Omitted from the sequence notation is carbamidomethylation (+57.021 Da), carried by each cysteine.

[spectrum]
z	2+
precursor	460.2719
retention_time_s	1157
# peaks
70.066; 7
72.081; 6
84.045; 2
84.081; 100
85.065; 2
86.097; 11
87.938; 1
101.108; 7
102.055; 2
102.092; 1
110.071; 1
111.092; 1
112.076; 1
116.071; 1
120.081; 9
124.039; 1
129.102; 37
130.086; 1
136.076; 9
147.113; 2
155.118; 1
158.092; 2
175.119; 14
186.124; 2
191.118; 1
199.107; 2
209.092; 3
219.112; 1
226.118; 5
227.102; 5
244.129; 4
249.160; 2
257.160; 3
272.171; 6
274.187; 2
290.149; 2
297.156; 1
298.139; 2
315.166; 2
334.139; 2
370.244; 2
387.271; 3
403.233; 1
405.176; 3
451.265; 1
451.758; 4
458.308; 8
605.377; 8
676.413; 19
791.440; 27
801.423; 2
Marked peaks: 175.119: y1 +R; 274.187: y2 +V; 387.271: y3 +L; 458.308: y4 +A; 605.377: y5 +F; 676.413: y6 +A; 791.440: y7 +D; 244.129: b2 +KD; 315.166: b3 +A; 158.092: y1-NH3; 257.160: y2-NH3; 370.244: y3-NH3; 226.118: b2-H2O; 227.102: b2-NH3; 297.156: b3-H2O; 298.139: b3-NH3; 101.108: a1; 451.265: prec-H2O++; 451.758: prec-NH3++; 191.118: AF-CO internal; 219.112: AF internal; 290.149: AFA internal; 334.139: DAF internal; 403.233: AFAL internal; 405.176: DAFA internal; 72.081: immonium V; 84.081: immonium K-NH3; 86.097: immonium L/I; 120.081: immonium F
Ranked matches:
- KDAFALVR [secure]
Monoisotopic mass: 918.5287 Da; Precursor error: +0.6 ppm; Explained intensity: 74%; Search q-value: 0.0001; Protein match: Malonyl CoA-acyl carrier protein transacylase (fabD, A0AAQ2U903); Organism: Roseburia intestinalis; Measured neutral mass: 918.529 Da; Residues the ladder does not order: none

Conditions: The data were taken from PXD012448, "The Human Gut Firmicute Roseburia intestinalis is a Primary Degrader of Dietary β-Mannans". The origin of the sample is Roseburia intestinalis L1-82. The protein sample was treated with trypsin for digestion. Acquisition details: instrument Q Exactive, fragmentation HCD.